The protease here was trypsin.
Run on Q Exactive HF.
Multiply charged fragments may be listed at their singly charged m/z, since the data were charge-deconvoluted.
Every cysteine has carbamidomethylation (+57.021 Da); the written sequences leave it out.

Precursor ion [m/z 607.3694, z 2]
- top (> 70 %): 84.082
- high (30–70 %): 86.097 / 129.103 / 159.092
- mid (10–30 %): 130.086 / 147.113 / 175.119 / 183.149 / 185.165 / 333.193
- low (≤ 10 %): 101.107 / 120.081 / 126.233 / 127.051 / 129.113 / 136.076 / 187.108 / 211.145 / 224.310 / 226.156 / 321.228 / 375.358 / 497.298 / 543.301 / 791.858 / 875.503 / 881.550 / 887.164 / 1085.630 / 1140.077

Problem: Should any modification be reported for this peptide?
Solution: None.

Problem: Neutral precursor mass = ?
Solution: The m/z less the proton mass (1.00728), all multiplied by 2, is 1212.724 Da.

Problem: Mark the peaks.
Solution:
| m/z | ion |
|---|---|
| 84.082 | Imm-K-NH3 |
| 86.097 | Imm-L/I |
| 101.107 | a1 |
| 129.103 | y1-H2O |
| 130.086 | y1-NH3 |
| 147.113 | y1 |
| 159.092 | Imm-W |
| 183.149 | internal-PL-CO |
| 211.145 | internal-PL |
| 226.156 | b2 |
| 321.228 | b3-H2O |
| 333.193 | y2 |
| 875.503 | y8 |
| 881.550 | b9 |
| 1085.630 | y10 |

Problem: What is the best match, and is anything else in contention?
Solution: KPLGTGITLWK, probability 0.99

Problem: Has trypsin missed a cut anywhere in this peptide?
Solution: The peptide contains none.